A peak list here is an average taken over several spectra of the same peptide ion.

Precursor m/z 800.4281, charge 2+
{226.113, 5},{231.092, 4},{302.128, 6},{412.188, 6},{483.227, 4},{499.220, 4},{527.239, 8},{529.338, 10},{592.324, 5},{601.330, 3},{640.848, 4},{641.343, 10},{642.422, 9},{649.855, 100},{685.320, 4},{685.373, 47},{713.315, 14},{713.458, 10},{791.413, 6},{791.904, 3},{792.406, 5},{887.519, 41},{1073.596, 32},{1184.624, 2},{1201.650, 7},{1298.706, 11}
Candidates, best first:
* TEAPQWSSAIQLLR	almost certain
Theoretical neutral mass: 1598.8417 Da
Intensity explained: 100%
Backbone bonds with an ion: 8 of 13
What each peak is: y4 529.338, y5 642.422, y6 713.458, y8 887.519, y9 1073.596, y10 1201.650, y10(2+) 601.330, y11 1298.706, y11(2+) 649.855, y12(2+) 685.373, b2 231.092, b3 302.128, b5 527.239, b6 713.315, y10-17 1184.624, y10-18(2+) 592.324, y11-18(2+) 640.848, y11-17(2+) 641.343, a6 685.320, prec-18(2+) 791.413, prec-17(2+) 791.904, PQ internal 226.113, PQW internal 412.188, APQW internal 483.227, PQWS internal 499.220, prec-17(2+) 13C 792.406

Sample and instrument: Taxonomy: Zea mays. Precursors were fragmented using CID.